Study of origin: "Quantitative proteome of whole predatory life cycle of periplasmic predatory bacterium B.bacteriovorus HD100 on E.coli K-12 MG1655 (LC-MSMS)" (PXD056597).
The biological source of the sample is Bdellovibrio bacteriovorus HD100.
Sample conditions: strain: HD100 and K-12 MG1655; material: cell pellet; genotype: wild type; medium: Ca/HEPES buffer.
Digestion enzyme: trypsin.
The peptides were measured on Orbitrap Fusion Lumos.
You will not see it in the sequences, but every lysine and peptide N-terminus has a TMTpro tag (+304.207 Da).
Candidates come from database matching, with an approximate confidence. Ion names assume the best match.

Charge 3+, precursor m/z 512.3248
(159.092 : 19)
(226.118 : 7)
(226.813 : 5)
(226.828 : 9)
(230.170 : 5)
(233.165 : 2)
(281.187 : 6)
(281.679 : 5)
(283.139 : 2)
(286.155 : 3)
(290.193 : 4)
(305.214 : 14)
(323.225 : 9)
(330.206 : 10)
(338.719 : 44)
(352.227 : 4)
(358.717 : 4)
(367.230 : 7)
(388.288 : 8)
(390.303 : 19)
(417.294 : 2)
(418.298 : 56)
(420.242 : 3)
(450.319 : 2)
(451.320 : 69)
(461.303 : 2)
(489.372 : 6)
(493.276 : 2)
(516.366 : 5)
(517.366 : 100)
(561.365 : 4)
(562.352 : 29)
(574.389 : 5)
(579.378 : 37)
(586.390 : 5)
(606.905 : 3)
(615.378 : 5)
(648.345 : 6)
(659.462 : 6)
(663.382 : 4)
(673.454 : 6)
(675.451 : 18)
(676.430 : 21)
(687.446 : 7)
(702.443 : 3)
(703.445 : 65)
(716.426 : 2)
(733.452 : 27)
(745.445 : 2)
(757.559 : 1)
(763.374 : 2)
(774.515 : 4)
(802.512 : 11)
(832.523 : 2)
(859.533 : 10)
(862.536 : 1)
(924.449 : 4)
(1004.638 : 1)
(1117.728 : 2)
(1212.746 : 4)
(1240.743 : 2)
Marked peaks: 451.320 y1 +K; 579.378 y2 +Q; 290.193 y2++; 676.430 y3 +P; 338.719 y3++; 733.452 y4 +G; 367.230 y4++; 832.523 y5 +V; 418.298 b1 +I; 517.366 b2 +V; 703.445 b3 +W; 802.512 b4 +V; 859.533 b5 +G; 561.365 y2-H2O; 562.352 y2-NH3; 281.679 y2-NH3++; 330.206 y3-NH3++; 716.426 y4-NH3; 358.717 y4-NH3++; 390.303 a1; 489.372 a2; 675.451 a3; 774.515 a4; 226.118 int. PQ; 283.139 int. GPQ; 286.155 int. VW; 159.092 imm. W; 305.214 tag ion
Possible sequences:
#1 IVWVGPQK, probability 0.99
Calculated monoisotopic mass: 1533.9528 Da
Precursor mass error: -0.2 ppm
Explained intensity: 82%
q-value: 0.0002
From protein: Imidazolonepropionase (hutI, Q6MJP9)
Organism: Bdellovibrio bacteriovorus
Neutral mass: 1533.953 Da